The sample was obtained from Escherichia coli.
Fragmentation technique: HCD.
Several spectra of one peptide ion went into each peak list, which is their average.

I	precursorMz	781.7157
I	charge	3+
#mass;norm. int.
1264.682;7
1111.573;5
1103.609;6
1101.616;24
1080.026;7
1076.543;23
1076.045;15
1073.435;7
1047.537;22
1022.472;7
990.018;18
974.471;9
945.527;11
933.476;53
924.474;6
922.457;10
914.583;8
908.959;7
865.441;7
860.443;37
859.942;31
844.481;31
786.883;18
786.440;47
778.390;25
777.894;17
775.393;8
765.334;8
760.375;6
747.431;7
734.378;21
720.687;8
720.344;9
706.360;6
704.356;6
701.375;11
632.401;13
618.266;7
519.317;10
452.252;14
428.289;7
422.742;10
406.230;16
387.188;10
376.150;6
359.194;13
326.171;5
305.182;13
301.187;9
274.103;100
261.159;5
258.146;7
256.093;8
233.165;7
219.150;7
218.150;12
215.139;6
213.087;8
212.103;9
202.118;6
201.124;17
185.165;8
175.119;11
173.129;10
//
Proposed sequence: TGDLFAYM(+43.01)HYGVTPDILTSAK
Confidence: secure
Modifications: carbamylation on M8 | Elemental formula: C106H159N25O33S | Matched intensity: 36% | Protein: Acetylornithine/succinyldiaminopimelate aminotransferase (argD, P18335) | Protein positions: 235-255
Assigned peaks: 201.12: y2-NH3, 218.15: y2, 256.09: b3-H2O, 258.15: internal-GVT, 274.10: b3, 305.18: y3, 326.17: internal-PDI, 359.19: a4, 387.19: b4, 406.23: y4, 422.74: y8++, 519.32: y5, 632.40: y6, 701.38: y13++, 747.43: y7, 844.48: y8, 945.53: y9, 1101.62: y11, 1264.68: y12